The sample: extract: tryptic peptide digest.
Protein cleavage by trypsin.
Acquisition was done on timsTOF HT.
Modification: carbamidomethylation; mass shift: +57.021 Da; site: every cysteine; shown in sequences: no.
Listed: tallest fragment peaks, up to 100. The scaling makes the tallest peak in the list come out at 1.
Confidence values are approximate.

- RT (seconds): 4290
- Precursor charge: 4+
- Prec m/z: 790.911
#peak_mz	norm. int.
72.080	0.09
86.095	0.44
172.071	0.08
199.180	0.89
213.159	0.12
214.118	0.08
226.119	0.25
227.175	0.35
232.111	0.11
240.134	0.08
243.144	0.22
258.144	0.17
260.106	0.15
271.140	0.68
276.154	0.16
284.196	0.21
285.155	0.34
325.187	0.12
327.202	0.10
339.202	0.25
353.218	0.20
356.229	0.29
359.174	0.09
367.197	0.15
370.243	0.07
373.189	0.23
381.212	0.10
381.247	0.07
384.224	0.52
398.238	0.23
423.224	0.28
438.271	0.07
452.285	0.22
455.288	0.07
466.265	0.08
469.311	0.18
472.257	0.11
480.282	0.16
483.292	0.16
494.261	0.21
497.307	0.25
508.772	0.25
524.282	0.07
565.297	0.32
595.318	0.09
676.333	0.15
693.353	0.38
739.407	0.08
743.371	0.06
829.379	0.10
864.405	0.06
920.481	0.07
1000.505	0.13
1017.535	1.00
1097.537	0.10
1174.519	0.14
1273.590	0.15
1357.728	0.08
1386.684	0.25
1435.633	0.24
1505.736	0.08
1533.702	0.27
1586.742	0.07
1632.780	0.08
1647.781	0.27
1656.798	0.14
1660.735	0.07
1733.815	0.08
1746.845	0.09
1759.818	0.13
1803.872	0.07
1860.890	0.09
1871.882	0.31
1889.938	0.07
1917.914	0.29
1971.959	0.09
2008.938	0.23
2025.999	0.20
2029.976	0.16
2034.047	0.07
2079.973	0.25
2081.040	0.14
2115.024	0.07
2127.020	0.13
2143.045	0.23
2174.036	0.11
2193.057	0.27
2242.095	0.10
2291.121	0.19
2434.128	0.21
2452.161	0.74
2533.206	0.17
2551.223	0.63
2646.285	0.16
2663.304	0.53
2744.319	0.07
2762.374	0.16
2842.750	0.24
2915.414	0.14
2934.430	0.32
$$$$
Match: LLGNVLVCVLAHHFGHDFNPQVQAAFQ(deam)K - 0.99
Calculated monoisotopic mass: 3159.6076 Da
Backbone bonds with an ion: 17 of 27
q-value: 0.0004
Marked peaks: y2 +Q(deam)K 276.154, y3 +F 423.224, y4 +A 494.261, y5 +A 565.297, y6 +Q 693.353, y8 +QV 920.481, y9 +P 1017.535, y16 1871.882, y17 +H 2008.938, y18 +A 2079.973, y19 +L 2193.057, y21 +CV 2452.161, y22 +V 2551.223, y26 2934.430, b2 +LL 227.175, b3 +G 284.196, b4 +N 398.238, b5 +V 497.307, y2-H2O 258.144, y6-NH3 676.333, y9-NH3 1000.505, y21-H2O 2434.128, y22-H2O 2533.206, y23-H2O 2646.285, b4-NH3 381.212, b5-NH3 480.282, a2 199.180, a4 370.243, a5 469.311, int. GN 172.071, int. VL 213.159, int. NV 214.118, int. PQ 226.119, int. VC-CO 232.111, int. VC 260.106, int. GNV 271.140, int. LGN 285.155, int. PQV 325.187, int. NVL 327.202, int. VCV 359.174, int. LVC 373.189, int. LGNV 384.224, int. VLVC 472.257, int. PQVQA 524.282, int. PQVQAA 595.318, immonium V 72.080, immonium L/I 86.095